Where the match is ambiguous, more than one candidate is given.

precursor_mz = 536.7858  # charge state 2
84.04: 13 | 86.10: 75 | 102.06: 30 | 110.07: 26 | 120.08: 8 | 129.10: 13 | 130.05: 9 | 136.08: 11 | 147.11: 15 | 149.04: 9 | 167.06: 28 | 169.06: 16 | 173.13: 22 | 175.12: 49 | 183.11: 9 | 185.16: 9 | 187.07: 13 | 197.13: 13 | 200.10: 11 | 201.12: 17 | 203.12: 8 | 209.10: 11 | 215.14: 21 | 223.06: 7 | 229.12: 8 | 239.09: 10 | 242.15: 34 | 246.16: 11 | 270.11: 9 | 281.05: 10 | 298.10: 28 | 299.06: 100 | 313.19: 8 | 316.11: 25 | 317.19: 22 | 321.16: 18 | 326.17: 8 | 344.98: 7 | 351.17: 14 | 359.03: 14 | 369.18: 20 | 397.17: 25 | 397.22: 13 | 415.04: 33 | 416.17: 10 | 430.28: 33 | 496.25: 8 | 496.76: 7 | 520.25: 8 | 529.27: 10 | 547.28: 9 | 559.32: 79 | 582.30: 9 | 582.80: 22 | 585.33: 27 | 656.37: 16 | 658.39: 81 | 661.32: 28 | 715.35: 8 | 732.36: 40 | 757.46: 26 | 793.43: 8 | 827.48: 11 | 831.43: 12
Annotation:
  175.12 y1
  246.16 y2
  317.19 y3
  430.28 y4
  559.32 y5
  658.39 y6
  757.46 y7
  187.07 b2
  316.11 b3
  169.06 b2-H2O
  298.10 b3-H2O
  397.17 b4-H2O
  102.06 a1
  84.04 imm E-H2O
  86.10 imm L/I
Possible identities:
#1 EGEVVELAAR | secure
Molecular formula: C45H77N13O17 | Theoretical neutral mass: 1071.5560 Da | Precursor mass error: +0.9 ppm | Explained intensity: 40% | Bond coverage: 8 of 9 | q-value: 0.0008 | Protein: tRNA pseudouridine synthase B (truB, A1B5U1) | Residues: 140-149 | Organism: Paracoccus denitrificans | Neutral mass: 1071.557 Da | Order not fixed by the main ion series: E1-G2

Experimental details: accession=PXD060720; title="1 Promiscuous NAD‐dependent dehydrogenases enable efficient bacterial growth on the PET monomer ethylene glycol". Organism: Paracoccus denitrificans SD1. The sample: material: cells. The digestion used trypsin. The mass spectrometer used was Orbitrap Exploris 480, with HCD as the fragmentation method.